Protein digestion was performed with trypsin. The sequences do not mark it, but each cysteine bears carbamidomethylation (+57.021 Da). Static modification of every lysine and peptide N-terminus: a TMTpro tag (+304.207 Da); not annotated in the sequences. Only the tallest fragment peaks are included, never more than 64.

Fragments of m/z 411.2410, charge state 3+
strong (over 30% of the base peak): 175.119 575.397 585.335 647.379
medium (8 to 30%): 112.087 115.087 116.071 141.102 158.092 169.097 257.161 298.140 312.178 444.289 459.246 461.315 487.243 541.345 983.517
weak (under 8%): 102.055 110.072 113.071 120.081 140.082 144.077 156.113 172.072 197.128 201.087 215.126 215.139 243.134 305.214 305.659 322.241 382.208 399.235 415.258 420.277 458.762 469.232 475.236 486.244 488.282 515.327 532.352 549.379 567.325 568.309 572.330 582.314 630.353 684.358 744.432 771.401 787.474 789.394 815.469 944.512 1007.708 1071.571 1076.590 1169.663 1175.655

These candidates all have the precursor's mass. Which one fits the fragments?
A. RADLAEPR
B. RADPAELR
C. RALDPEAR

B, i.e. RADPAELR. b and y ion matches: 6 for A, 10 for B and 4 for C.

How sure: confident
Peak labels:
* 102.055 = imm(E)
* 112.087 = imm(R-NH3)
* 141.102 = internal PA-CO
* 158.092 = y1-NH3
* 169.097 = internal PA
* 175.119 = y1
* 201.087 = internal AE
* 215.139 = internal EL-CO
* 243.134 = internal EL
* 298.140 = internal PAE
* 305.214 = tag ion
* 399.235 = y3-H2O
* 461.315 = b1
* 488.282 = y4
* 515.327 = b2-NH3
* 532.352 = b2
* 567.325 = y5-H2O
* 568.309 = y5-NH3
* 585.335 = y5
* 630.353 = b3-NH3
* 647.379 = b3
* 744.432 = b4
* 771.401 = y7
* 787.474 = a5
* 815.469 = b5
* 944.512 = b6